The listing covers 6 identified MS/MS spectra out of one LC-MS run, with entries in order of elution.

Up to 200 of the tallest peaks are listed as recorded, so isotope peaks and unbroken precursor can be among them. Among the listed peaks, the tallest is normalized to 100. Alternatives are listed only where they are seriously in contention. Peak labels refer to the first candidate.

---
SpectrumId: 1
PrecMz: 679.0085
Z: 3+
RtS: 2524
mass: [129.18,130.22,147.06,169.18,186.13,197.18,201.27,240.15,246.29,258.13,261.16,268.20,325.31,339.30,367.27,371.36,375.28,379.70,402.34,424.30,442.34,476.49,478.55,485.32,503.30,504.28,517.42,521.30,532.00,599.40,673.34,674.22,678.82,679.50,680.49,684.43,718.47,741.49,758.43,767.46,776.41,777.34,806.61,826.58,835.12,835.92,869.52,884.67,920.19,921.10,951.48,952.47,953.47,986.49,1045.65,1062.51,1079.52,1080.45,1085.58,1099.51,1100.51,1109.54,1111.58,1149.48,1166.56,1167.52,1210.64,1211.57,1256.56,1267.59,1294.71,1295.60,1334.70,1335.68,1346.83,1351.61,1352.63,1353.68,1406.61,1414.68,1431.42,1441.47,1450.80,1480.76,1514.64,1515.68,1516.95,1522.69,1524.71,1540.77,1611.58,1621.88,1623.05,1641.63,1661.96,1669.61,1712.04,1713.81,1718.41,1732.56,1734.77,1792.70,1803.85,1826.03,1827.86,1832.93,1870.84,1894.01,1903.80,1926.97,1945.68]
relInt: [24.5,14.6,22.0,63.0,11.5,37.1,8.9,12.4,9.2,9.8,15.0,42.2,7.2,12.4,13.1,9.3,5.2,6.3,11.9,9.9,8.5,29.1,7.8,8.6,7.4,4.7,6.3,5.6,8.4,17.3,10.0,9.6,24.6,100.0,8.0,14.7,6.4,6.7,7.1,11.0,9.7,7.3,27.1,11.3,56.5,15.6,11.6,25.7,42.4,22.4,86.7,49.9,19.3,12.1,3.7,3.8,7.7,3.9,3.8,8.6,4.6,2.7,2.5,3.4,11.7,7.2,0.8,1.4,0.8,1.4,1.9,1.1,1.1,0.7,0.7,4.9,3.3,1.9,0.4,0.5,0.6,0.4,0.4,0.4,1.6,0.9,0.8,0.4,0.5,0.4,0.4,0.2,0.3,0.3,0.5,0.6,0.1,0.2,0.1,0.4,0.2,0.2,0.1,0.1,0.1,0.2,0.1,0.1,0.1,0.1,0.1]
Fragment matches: 147.06 = y1+ +K, 246.29 = y2+ +V, 402.34 = y3+ +R, 517.42 = y4+ +D, 767.46 = y6+ +CF, 951.48 = y8+ +PS, 476.49 = y8++, 1079.52 = y9+ +Q, 1166.56 = y10+ +S, 1294.71 = y11+ +Q, 1351.61 = y12+ +G, 806.61 = y14++ +PY, 835.12 = y15++ +G, 884.67 = y16++ +V, 920.19 = y17++ +A, 197.18 = b2+ +PV, 268.20 = b3+ +A, 367.27 = b4+ +V, 424.30 = b5+ +G, 521.30 = b6+ +P, 261.16 = b6++, 684.43 = b7+ +Y, 741.49 = b8+ +G, 371.36 = b8++, 869.52 = b9+ +Q, 129.18 = y1-H2O+, 1062.51 = y9-NH3+, 1149.48 = y10-NH3+, 503.30 = b6-H2O+, 169.18 = a2+, 240.15 = a3+, 339.30 = a4+, 673.34 = p-H2O+++, 952.47 = y8+ iso1, 1080.45 = y9+ iso1, 1167.52 = y10+ iso1, 1295.60 = y11+ iso1, 1352.63 = y12+ iso1
Ranked matches:
1. PVAVGPYGQSQPSCFDRVK 90%
Protein match: Reactive oxygen species modulator 1 (ROMO1, P60602)

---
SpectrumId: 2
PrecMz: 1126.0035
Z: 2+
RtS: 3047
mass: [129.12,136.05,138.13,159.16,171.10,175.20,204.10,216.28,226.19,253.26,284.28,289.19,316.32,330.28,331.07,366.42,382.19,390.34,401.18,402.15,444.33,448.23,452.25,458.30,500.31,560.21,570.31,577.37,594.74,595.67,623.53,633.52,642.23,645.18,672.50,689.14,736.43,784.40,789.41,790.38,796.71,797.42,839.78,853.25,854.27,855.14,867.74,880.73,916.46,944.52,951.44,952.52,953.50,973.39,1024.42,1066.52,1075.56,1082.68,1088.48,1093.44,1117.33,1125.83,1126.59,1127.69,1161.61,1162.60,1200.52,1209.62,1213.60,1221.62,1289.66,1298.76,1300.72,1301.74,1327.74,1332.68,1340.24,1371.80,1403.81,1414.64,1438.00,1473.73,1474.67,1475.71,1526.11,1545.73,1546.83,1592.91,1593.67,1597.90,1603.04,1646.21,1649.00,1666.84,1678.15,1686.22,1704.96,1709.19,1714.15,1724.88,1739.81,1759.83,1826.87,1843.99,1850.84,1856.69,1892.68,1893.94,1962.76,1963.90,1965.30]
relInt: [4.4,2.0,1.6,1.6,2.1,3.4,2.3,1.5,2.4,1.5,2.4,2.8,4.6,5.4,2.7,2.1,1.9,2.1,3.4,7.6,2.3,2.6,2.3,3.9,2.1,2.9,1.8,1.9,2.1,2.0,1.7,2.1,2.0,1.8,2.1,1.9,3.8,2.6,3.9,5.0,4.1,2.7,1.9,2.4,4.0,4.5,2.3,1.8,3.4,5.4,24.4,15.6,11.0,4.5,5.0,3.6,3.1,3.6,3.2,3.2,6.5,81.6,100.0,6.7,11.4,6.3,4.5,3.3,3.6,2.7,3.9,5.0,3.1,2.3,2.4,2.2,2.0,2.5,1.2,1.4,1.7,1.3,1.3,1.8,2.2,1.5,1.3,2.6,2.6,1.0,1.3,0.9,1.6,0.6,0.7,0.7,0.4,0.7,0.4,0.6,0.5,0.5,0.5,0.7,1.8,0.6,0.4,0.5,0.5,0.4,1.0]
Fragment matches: 175.20 = y1+ +R, 289.19 = y2+ +N, 402.15 = y3+ +I, 790.38 = y6+ +SWD, 1024.42 = y8+ +AY, 1161.61 = y9+ +H, 1289.66 = y10+ +K, 1592.91 = y13+ +SSE, 316.32 = b2+ +WE, 1298.76 = b11+, 1962.76 = b16+, 500.31 = y4-NH3+, 944.52 = b8-H2O+, 1209.62 = b10-H2O+, 401.18 = a3+, 1117.33 = p-H2O++, 136.05 = immonium Y, 1162.60 = y9+ iso1, 1963.90 = b16+ iso1
Ranked matches:
1. WELDDSSEKHAYSWDINR 99%
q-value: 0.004
Protein match: Nuclear pore complex protein Nup133 (NUP133, Q8WUM0)
Residues the ladder does not order: W1-E2, L3-D5, S6-E8, S13-D15

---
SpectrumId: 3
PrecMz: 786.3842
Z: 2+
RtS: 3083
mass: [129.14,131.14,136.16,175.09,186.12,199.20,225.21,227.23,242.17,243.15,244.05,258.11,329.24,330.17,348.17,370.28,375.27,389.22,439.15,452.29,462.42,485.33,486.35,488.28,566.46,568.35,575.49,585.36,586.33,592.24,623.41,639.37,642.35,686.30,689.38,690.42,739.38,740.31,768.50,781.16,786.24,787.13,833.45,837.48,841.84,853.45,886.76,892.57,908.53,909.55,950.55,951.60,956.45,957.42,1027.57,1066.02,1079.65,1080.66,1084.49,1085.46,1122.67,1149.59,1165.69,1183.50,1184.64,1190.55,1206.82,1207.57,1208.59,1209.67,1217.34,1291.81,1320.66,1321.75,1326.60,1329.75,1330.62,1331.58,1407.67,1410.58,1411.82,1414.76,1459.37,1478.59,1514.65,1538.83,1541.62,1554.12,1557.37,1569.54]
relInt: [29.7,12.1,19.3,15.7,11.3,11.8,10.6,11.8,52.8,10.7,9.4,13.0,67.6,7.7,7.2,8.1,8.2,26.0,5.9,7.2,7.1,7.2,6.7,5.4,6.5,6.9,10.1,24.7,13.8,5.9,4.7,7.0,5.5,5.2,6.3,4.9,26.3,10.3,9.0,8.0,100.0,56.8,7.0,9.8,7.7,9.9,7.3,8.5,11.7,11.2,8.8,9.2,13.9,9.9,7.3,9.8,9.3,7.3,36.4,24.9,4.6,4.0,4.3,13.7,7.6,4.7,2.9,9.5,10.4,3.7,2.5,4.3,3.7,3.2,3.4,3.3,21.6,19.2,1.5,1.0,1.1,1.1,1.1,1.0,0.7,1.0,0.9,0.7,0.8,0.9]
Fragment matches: 175.09 = y1+ +R, 329.24 = y3+ +PG, 642.35 = y6+ +PTD, 739.38 = y7+ +P, 370.28 = y7++, 853.45 = y8+ +N, 956.45 = y9+ +C, 1084.49 = y11+ +GA, 1183.50 = y12+ +V, 592.24 = y12++, 1330.62 = y13+ +F, 242.17 = b2+ +IQ, 389.22 = b3+ +F, 488.28 = b4+ +V, 833.45 = b8+, 1165.69 = y12-H2O+, 225.21 = b2-NH3+, 740.31 = y7+ iso1, 957.42 = y9+ iso1, 1085.46 = y11+ iso1, 1184.64 = y12+ iso1, 1331.58 = y13+ iso1
Ranked matches:
1. IQFVGACNPPTDPGR 90%
Protein match: Cytoplasmic dynein 1 heavy chain 1 (DYNC1H1, Q14204)

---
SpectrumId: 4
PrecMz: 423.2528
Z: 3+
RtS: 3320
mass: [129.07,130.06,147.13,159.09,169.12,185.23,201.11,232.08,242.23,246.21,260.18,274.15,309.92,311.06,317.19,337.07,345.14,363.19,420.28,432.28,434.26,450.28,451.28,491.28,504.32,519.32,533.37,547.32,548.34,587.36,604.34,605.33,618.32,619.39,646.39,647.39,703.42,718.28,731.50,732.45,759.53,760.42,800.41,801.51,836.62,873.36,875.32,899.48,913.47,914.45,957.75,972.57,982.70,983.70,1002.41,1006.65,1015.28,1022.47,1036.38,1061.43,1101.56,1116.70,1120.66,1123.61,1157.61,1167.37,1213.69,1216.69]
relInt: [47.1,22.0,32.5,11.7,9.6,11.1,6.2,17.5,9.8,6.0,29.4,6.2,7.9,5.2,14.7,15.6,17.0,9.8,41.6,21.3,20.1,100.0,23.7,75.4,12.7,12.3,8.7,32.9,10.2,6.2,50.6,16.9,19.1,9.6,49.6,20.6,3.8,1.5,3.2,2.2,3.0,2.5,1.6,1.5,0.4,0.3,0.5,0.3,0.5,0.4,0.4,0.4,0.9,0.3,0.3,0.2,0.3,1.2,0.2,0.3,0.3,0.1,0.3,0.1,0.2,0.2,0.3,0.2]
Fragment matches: 147.13 = y1+ +K, 260.18 = y2+ +L, 363.19 = y3+ +C, 420.28 = y4+ +G, 491.28 = y5+ +A, 246.21 = y5++, 604.34 = y6+ +L, 703.42 = y7+ +V, 129.07 = y1-H2O+, 242.23 = y2-H2O+, 345.14 = y3-H2O+, 587.36 = y6-NH3+, 169.12 = b3-H2O++, 450.28 = b4-H2O+, 547.32 = b5-H2O+, 274.15 = b5-H2O++, 646.39 = b6-H2O+, 759.53 = b7-H2O+, 605.33 = y6+ iso1, 647.39 = b6-H2O+ iso1
Ranked matches:
1. EPKLPVLAGCLK 90%
Protein match: DNA-dependent protein kinase catalytic subunit (PRKDC, P78527)

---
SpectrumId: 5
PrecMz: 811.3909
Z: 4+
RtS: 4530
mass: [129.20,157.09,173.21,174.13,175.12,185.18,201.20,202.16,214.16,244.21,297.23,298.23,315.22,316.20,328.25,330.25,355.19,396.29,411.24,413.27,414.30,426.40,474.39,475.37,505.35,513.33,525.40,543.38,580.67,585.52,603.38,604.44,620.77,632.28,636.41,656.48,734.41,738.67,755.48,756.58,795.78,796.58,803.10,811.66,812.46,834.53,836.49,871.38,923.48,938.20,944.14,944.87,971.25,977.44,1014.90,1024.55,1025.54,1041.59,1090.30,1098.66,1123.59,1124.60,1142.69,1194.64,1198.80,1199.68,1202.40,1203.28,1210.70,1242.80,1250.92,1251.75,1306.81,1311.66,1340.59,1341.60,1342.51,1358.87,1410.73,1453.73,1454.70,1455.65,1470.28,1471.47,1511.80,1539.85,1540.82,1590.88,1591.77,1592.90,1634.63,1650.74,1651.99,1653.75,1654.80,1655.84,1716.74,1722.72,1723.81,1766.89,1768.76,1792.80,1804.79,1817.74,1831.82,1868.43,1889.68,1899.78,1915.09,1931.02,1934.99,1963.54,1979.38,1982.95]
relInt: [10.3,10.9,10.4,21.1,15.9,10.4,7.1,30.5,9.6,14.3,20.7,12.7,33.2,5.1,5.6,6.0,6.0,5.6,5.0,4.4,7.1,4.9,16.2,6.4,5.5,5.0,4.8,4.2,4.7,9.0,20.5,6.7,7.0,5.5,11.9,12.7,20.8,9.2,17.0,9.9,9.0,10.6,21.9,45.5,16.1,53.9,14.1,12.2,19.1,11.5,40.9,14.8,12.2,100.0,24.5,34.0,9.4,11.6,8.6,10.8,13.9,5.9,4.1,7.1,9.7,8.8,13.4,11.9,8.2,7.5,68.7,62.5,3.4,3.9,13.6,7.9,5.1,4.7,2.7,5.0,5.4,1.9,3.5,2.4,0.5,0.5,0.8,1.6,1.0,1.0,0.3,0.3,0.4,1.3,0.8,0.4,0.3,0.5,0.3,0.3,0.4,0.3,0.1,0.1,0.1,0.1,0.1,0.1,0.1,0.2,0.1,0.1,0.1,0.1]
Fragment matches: 175.12 = y1+ +R, 474.39 = y4+ +GIE, 603.38 = y5+ +E, 734.41 = y6+ +M, 1340.59 = y11+, 1453.73 = y12+ +L, 1024.55 = y17++, 1202.40 = y20++ +PEK, 1250.92 = y21++ +P, 834.53 = y21+++, 944.14 = y24+++ +NSQ, 1014.90 = y26+++ +IV, 202.16 = b2+ +NS, 315.22 = b3+ +I, 414.30 = b4+ +V, 1194.64 = b11+, 1198.80 = b21++, 1470.28 = b26++, 157.09 = y1-H2O+, 185.18 = b2-NH3+, 297.23 = b3-H2O+, 396.29 = b4-H2O+, 1311.66 = b23-H2O++, 174.13 = a2+, 795.78 = y13++ or y20-H2O+++, 475.37 = y4+ iso1, 604.44 = y5+ iso1, 1341.60 = y11+ iso1, 1454.70 = y12+ iso1
Ranked matches:
1. NSIVNSQPPEKQQAMHLCFENLMEGIER 90%
Protein match: Exportin-7 (XPO7, Q9UIA9)

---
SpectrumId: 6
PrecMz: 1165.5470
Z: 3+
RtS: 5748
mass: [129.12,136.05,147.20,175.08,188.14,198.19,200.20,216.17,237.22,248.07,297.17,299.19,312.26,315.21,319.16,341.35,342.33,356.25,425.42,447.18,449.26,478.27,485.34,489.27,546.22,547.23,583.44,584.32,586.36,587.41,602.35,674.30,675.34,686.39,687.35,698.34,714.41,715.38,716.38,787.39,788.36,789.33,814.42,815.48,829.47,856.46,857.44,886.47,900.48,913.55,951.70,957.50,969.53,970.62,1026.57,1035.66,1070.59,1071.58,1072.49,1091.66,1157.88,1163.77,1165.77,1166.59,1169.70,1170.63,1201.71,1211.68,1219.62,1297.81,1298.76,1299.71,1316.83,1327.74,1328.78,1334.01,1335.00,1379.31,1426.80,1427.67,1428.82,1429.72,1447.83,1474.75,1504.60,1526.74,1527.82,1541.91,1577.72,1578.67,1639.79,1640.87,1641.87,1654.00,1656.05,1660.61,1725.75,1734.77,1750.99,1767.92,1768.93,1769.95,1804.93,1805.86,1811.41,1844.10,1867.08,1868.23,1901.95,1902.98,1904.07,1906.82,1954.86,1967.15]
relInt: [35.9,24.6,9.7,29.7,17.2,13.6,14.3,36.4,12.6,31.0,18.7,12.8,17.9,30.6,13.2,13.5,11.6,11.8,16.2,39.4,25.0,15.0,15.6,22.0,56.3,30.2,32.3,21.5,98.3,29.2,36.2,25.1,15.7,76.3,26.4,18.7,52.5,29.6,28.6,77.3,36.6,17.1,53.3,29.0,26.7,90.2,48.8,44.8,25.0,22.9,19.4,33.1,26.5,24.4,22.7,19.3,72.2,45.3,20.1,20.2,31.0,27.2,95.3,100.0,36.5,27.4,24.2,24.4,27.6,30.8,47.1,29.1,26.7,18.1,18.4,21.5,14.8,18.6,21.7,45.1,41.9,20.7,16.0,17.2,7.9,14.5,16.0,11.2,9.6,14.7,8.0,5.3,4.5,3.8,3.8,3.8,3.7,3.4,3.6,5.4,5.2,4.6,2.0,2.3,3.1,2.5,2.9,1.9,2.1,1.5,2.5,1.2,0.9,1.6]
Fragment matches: 175.08 = y1+ +R, 312.26 = y2+ +H, 425.42 = y3+ +L, 583.44 = y5+ +SA, 856.46 = y8+ +GTD, 969.53 = y9+ +I, 485.34 = y9++, 1201.71 = y11+ +MT, 1474.75 = y14+ +GTD, 1577.72 = y15+ +C, 1091.66 = y20++, 1334.01 = y26++, 489.27 = b4+, 602.35 = b5+ +L, 829.47 = b7+ +NI, 900.48 = b8+ +A, 957.50 = b9+ +G, 1169.70 = b11+ +LV, 1426.80 = b14+ +GSI, 1541.91 = b15+ +D, 1656.05 = b16+ +N, 1660.61 = b32++, 478.27 = y4-H2O+, 1526.74 = b30-H2O++, 237.22 = a2+, 698.34 = y6+ or b6-H2O+, 1070.59 = y10+ or b10+, 136.05 = immonium Y, 857.44 = y8+ iso1, 1170.63 = b11+ iso1
Ranked matches:
1. TYSHLNIAGLVGSIDNDFCGTDMTIGTDSALHR 90%
Protein match: ATP-dependent 6-phosphofructokinase, liver type (PFKL, P17858)

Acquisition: The specimen is from Homo sapiens. The study asks whether the two splice isoforms of CDC42, the ubiquitous (CDC42u) and the brain isoform (CDC42b), bind different partners. GFP-tagged constitutively active forms of each isoform, and a GFP-only control, were expressed in HEK cells and pulled down with GFP-Trap beads. Co-precipitated proteins were identified by LC-MS/MS with 4 replicates per condition. Conditions of this sample: strain: HEK; material: cell lysate; extract: GFP-Trap immunoprecipitation, on-bead trypsin/LysC digest; time: 2 days after transfection. The protease here was trypsin. Spectra were recorded on Orbitrap Fusion using HCD fragmentation. MS2 resolution: low (0.5 m/z tolerance).